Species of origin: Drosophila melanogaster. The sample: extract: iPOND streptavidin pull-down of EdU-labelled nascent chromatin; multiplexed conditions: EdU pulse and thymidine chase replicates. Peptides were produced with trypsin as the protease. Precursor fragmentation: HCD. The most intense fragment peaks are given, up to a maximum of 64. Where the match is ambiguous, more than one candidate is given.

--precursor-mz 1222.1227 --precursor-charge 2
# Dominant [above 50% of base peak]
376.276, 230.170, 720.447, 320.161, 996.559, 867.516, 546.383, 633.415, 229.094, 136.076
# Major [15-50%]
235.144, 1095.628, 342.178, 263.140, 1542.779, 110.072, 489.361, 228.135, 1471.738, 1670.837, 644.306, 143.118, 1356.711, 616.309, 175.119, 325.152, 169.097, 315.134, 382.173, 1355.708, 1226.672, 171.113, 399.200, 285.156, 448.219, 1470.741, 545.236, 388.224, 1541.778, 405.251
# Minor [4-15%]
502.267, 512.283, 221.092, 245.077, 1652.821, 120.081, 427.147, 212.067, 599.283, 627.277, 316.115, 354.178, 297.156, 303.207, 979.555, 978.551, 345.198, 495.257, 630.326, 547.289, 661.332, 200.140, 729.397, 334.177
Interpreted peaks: 376.276 [y1 +K[TMT6plex]] | 489.361 [y2 +L] | 546.383 [y3 +G] | 633.415 [y4 +S] | 720.447 [y5 +S] | 867.516 [y6 +F] | 996.559 [y7 +E] | 1095.628 [y8 +V] | 1226.672 [y9 +M] | 1355.708 [y10 +E] | 1470.741 [y11 +D] | 1541.778 [y12 +A] | 263.140 [b2 +VY] | 320.161 [b3 +G] | 547.289 [b5 +LN] | 661.332 [b6 +N] | 978.551 [y7-H2O] | 1652.821 [y13-NH3] | 644.306 [b6-NH3] | 235.144 [a2] | 143.118 [GL-CO internal] | 171.113 [GL internal] | 200.140 [LN-CO internal] | 221.092 [YG internal] | 228.135 [LN internal] | 229.094 [NN internal] | 245.077 [DE internal] | 285.156 [GLN internal] | 316.115 [ADE internal] | 334.177 [YGL internal] | 342.178 [LNN internal] | 399.200 [GLNN internal] | 448.219 [YGLN internal] | 120.081 [immonium F] | 136.076 [immonium Y] | 230.170 [intact tag] | 979.555 [y7-H2O iso1] | 1356.711 [y10 iso1] | 1471.738 [y11 iso1]
First choice: VYGLNNIQADEMVEFSSGLK[TMT6plex]
Assignment confidence: confident
Could also be: none in contention
Modifications: a TMT 6/10/11-plex tag on K20
Chemical formula: C105[13C]4H172N25[15N]O35S
Precursor error: +0.2 ppm
Explained intensity: 76%
Bond coverage: 16 of 19
From protein: ATP synthase subunit alpha, mitochondrial (blw, P35381)
Residues: 83-102
Measured neutral mass: 2442.231 Da